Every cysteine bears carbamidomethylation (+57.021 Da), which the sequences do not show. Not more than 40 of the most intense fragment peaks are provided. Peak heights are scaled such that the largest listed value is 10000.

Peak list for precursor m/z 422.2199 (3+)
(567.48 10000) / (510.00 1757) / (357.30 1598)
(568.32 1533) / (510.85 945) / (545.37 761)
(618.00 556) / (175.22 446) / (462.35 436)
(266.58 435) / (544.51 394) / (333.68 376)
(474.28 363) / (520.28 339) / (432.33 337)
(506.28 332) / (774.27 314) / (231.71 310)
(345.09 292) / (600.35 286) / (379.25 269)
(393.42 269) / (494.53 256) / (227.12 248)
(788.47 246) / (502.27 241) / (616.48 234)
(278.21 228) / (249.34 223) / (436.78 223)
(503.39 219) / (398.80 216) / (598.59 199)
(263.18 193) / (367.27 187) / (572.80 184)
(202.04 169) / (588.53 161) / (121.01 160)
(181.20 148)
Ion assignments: {"y1 +R": 175.22, "y4 +LSS": 462.35, "y4^2": 231.71, "y9^2": 510.00, "y10^2 +N(+0.98)": 567.48, "b9^2": 502.27}
Peptide call: MN(+0.98)FRPGVLSSR
Confidence: 0.75
Lower-ranked matches: MNFR(+0.98)PGVLSSR (0.05)
Neutral mass: 1263.638 Da

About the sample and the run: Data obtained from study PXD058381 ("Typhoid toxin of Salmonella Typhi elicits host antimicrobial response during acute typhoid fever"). Organism: Homo sapiens. Experimental condition: material: blood plasma, immunodepleted of 14 abundant proteins. The proteins underwent trypsin digestion. Acquisition details: instrument LTQ Orbitrap Elite, fragmentation CID. Fragment masses are of low resolution, good to about 0.5 m/z.